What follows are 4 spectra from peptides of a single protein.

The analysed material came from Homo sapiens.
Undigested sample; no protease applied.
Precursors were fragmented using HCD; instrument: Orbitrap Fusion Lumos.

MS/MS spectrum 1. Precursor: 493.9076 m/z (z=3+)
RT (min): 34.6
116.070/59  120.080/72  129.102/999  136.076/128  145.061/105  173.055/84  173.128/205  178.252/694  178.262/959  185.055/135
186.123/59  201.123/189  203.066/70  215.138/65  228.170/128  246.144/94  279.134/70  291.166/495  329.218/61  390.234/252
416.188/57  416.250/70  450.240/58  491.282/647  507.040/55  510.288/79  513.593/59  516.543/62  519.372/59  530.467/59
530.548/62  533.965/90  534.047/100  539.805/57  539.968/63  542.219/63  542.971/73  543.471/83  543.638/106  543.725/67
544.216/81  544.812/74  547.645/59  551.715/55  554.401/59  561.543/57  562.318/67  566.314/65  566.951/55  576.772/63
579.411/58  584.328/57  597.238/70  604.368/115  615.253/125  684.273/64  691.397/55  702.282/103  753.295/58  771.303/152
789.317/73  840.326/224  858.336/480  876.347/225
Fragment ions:
ion	m/z
y(3) +KSG	291.166
y(4) +V	390.234
y(5) +T	491.282
y(5)++	246.144
y(6) +L	604.368
y(7) +S	691.397
b(2) +DG	173.055
b(5) +SFH	544.216
b(6) +A	615.253
b(7) +S	702.282
b(8) +S	789.317
b(9) +S	876.347
b(6)-H2O	597.238
b(7)-H2O	684.273
b(8)-H2O	771.303
b(9)-H2O	858.336
a(2)	145.061
int TVK	329.218
int TVKS	416.250
Imm-F	120.080
First choice: DGSFHASSSLTVKSG [99%]

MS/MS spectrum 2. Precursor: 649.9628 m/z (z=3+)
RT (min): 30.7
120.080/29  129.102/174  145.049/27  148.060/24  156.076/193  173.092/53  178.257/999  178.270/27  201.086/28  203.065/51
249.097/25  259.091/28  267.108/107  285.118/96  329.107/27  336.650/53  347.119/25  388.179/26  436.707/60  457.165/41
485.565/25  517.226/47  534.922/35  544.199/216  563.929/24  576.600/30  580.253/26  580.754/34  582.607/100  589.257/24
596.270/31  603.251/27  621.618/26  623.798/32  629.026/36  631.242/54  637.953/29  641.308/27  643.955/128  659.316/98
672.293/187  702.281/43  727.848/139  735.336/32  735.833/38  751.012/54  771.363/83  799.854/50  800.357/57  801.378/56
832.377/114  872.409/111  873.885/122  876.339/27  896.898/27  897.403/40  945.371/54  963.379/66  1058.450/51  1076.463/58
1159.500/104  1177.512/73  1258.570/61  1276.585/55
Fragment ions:
ion	m/z
y(1) +H	156.076
y(2) +E	285.118
y(4) +GD	457.165
y(5) +S	544.199
y(6) +K	672.293
y(6)++	336.650
y(7) +V	771.363
y(8) +T	872.409
y(8)++	436.707
y(12)++	623.798
y(13)++ +A	659.316
y(14)++ +H	727.848
y(15)++ +F	801.378
y(17)+++ +GS	582.607
b(2) +SD	203.065
b(4) +GS	347.119
b(6) +FH	631.242
b(7) +A	702.281
b(9) +SS	876.339
b(10) +S	963.379
b(11) +L	1076.463
b(12) +T	1177.512
b(12)++	589.257
b(13) +V	1276.585
b(17)++	832.377
b(18)++ +E	896.898
y(2)-H2O	267.108
b(4)-H2O	329.107
b(10)-H2O	945.371
b(11)-H2O	1058.450
b(12)-H2O	1159.500
b(12)-H2O++	580.253
b(13)-H2O	1258.570
a(6)	603.251
precursor-H2O+++	643.955
int KSGD	388.179
Imm-F	120.080
b(12)-H2O++ isotope	580.754
b(18)++ isotope	897.403
First choice: SDGSFHASSSLTVKSGDEH [99%]

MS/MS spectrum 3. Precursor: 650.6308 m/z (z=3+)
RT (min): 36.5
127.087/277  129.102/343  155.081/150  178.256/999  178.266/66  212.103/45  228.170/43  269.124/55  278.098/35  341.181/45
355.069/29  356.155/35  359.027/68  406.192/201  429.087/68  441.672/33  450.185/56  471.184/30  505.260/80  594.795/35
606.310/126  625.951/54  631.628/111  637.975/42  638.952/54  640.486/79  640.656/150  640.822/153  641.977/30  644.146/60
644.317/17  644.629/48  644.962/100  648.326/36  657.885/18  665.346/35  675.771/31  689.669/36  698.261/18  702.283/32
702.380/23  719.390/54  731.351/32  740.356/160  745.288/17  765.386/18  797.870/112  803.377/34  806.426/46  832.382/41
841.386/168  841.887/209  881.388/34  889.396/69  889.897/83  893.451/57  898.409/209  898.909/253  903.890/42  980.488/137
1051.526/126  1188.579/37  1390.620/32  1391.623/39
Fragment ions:
ion	m/z
y(3) +SGD	278.098
y(4) +K	406.192
y(5) +V	505.260
y(6) +T	606.310
y(7) +L	719.390
y(8) +S	806.426
y(9) +S	893.451
y(10) +S	980.488
y(11) +A	1051.526
y(12) +H	1188.579
y(12)++	594.795
y(15)++ +GSF	740.356
y(16)++ +D	797.870
y(17)++ +S	841.386
y(18)++ +N	898.409
y(19)+++ +P	631.628
b(2) +GP	155.081
b(3) +N	269.124
b(4) +S	356.155
b(5) +D	471.184
b(9)++	450.185
y(15)-H2O++	731.351
y(17)-H2O++	832.382
y(18)-H2O++	889.396
y(18)-NH3++	889.897
b(9)-NH3++	441.672
a(2)	127.087
precursor-H2O+++	644.629
precursor-NH3+++	644.962
int PN	212.103
int VK	228.170
y(17)++ isotope	841.887
y(18)++ isotope	898.909
First choice: GPNSDGSFHASSSLTVKSGD [99%]

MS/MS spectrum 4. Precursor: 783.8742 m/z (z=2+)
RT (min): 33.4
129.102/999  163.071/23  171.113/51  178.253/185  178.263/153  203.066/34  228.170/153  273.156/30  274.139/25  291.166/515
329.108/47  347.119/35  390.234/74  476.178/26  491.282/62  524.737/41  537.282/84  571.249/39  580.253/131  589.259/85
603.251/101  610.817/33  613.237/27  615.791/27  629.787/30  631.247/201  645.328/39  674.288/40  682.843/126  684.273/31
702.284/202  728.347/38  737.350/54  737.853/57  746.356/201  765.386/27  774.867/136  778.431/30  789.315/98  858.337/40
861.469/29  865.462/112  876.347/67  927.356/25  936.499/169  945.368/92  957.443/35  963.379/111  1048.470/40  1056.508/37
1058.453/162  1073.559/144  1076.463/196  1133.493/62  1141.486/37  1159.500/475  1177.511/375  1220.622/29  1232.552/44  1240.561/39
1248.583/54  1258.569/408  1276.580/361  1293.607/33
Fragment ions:
ion	m/z
y(2) +SG	163.071
y(3) +K	291.166
y(4) +V	390.234
y(5) +T	491.282
y(8) +SSL	778.431
y(9) +S	865.462
y(10) +A	936.499
y(11) +H	1073.559
y(11)++	537.282
y(12) +F	1220.622
y(12)++	610.817
y(14)++ +GS	682.843
b(2) +SD	203.066
b(4) +GS	347.119
b(6) +FH	631.247
b(7) +A	702.284
b(8) +S	789.315
b(9) +S	876.347
b(10) +S	963.379
b(11) +L	1076.463
b(12) +T	1177.511
b(12)++	589.259
b(13) +V	1276.580
b(15)++ +KS	746.356
y(3)-H2O	273.156
y(3)-NH3	274.139
y(13)-H2O++	645.328
b(4)-H2O	329.108
b(5)-H2O	476.178
b(6)-H2O	613.237
b(7)-H2O	684.273
b(9)-H2O	858.337
b(10)-H2O	945.368
b(11)-H2O	1058.453
b(12)-H2O	1159.500
b(12)-H2O++	580.253
b(13)-H2O	1258.569
b(13)-H2O++	629.787
b(15)-H2O++	737.350
a(6)	603.251
a(7)	674.288
a(11)	1048.470
a(13)	1248.583
precursor-H2O++	774.867
int VK	228.170
b(15)-H2O++ isotope	737.853
First choice: SDGSFHASSSLTVKSG [99%]

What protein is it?
IgG receptor FcRn large subunit p51 (FCGRT, P55899).

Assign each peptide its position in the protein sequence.
GPNSDGSFHASSSLTVKSGD (250-269), SDGSFHASSSLTVKSG (253-268), SDGSFHASSSLTVKSGDEH (253-271), DGSFHASSSLTVKSG (254-268).

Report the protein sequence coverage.
covered=22; length=365 residues; coverage=6%